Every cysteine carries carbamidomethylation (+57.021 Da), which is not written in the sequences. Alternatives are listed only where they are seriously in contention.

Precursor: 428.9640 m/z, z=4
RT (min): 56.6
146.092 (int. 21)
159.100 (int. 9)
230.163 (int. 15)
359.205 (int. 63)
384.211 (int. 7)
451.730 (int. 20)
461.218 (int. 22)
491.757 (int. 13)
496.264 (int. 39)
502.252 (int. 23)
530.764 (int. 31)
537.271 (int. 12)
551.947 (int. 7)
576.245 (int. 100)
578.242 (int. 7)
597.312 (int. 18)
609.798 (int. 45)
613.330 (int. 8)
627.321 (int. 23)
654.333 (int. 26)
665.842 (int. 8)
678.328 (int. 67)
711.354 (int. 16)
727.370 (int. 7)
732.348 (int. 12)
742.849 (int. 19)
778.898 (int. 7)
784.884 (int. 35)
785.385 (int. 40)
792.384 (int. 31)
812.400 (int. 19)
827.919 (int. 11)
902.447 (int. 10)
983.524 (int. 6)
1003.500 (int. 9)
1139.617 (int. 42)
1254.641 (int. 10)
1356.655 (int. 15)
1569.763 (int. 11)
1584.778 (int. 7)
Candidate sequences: {"QSPMDRLGTGGTHEVK": 0.99}
PTMs: none
Formula: C70H117N23O25S
Monoisotopic mass: 1711.8312 Da
Share of listed intensity explained: 90%
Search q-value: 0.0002
Protein: Microtubule-associated serine/threonine-protein kinase 3 (Mast3, Q3U214)
Protein positions: 642-657
Organism: Mus musculus
Neutral mass: 1711.827 Da
Explained peaks: y(5) 613.330 | y(7) 727.370 | y(15) 1584.778 | z(2) 230.163 | z(3) 359.205 | z(4) 496.264 | z(5) 597.312 | z(6) 654.333 | z(7) 711.354 | z(8) 812.400 | z(10)++ 491.757 | z(12)++ 627.321 | z(15)++ 784.884 | c(1) 146.092 | c(4) 461.218 | c(5) 576.245 | c(6) 732.348 | c(8) 902.447 | c(8)++ 451.730 | c(9) 1003.500 | c(9)++ 502.252 | c(10)++ 530.764 | c(12)++ 609.798 | c(13)++ 678.328 | c(14)++ 742.849 | c(15)++ 792.384 | z(11)+H 1139.617 | z(12)+H 1254.641 | z(15)+H 1569.763 | z(15)++ iso1 785.385

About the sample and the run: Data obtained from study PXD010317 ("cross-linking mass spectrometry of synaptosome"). Organism: Mus musculus. Recorded for this sample: run type: fraction series; strain: C57BL/6; material: hippocampus; extract: synaptosome fraction; treatment: DSSO cross-linking; fraction: SCX fraction 19. Digestion enzyme: trypsin. Peptides were fragmented with ETD and the spectra were recorded on LTQ Orbitrap Elite.